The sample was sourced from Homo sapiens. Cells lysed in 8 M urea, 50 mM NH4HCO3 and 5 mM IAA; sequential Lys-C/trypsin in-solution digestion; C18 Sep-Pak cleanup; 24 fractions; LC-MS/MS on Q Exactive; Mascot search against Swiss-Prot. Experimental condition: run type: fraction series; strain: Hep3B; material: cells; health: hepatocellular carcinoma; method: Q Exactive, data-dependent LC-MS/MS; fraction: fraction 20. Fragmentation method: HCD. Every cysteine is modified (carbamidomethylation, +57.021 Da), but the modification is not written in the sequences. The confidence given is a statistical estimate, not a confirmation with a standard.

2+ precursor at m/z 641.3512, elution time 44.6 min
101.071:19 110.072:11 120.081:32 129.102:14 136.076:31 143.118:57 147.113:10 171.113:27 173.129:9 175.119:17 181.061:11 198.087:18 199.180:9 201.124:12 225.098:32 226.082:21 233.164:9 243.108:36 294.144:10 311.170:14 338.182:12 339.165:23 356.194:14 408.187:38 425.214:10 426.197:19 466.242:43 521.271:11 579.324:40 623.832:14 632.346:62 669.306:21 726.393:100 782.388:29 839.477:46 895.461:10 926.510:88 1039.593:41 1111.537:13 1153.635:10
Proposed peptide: QNLSIFLGSFR
ID confidence: firm
Modified residues: none | Calculated mass: 1280.6877 Da | Error: +0.1 ppm | Source protein: Protein diaphanous homolog 1 (DIAPH1, O60610) | Protein's organism: Homo sapiens | Precursor neutral mass: 1280.688 Da | Order not fixed by the main ion series: G8-F10
Peak annotations: 101.071 a1, 120.081 imm. F, 143.118 LG-CO internal, 171.113 LG internal, 173.129 LS-CO internal, 175.119 y1, 201.124 LS internal, 225.098 b2-H2O, 226.082 b2-NH3, 243.108 b2, 338.182 b3-H2O, 339.165 b3-NH3, 356.194 b3, 425.214 b4-H2O, 426.197 b4-NH3, 466.242 y4, 579.324 y5, 632.346 precursor-H2O 2+, 726.393 y6, 839.477 y7, 926.510 y8, 1039.593 y9, 1153.635 y10